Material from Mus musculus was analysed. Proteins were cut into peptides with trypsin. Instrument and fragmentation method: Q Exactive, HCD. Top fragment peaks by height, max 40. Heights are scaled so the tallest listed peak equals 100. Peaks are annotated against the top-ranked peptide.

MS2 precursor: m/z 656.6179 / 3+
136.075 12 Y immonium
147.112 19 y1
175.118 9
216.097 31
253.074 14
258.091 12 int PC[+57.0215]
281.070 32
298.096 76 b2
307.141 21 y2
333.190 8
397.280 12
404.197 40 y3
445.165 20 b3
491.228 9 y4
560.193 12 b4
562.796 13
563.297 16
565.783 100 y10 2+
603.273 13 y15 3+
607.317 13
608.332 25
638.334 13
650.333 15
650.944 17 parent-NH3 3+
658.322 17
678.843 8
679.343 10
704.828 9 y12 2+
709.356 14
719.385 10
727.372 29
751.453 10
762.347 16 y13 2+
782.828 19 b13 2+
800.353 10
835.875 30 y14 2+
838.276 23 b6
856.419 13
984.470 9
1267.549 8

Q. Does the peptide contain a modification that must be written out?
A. Yes. To be listed: carbamidomethylation on C1 and carbamidomethylation on C15.

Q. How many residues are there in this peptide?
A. A total of 16 residues.

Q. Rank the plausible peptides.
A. C[+57.0215]HFDYDPARDSLSPC[+57.0215]K - 0.99